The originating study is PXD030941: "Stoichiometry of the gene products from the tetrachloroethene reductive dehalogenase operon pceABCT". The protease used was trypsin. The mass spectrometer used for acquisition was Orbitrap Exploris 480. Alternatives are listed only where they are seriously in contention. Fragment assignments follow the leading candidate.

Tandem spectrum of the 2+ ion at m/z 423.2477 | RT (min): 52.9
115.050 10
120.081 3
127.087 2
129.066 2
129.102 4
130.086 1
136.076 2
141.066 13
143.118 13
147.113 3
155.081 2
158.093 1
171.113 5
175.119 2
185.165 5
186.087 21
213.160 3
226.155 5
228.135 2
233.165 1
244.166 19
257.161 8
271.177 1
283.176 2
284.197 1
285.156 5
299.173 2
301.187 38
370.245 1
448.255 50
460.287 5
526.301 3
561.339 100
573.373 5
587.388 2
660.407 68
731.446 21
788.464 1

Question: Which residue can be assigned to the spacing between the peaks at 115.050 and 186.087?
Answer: The observed gap, 71.037, agrees with the residue mass of alanine (A), 71.037.

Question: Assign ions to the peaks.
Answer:
147.11,y1
244.17,y2
301.19,y3
448.26,y4
561.34,y5
660.41,y6
731.45,y7
788.46,y8
115.05,b2
186.09,b3
285.16,b4
129.10,y1-18
130.09,y1-17
226.16,y2-18
283.18,y3-18
158.09,a3
257.16,a4
127.09,int. GP-28
129.07,int. GA
143.12,int. AV-28
155.08,int. GP
171.11,int. AV
185.17,int. VL-28
213.16,int. VL
228.14,int. GAV
284.20,int. AVL
120.08,Imm-F

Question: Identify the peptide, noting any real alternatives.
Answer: GGAVLFGPK, 99%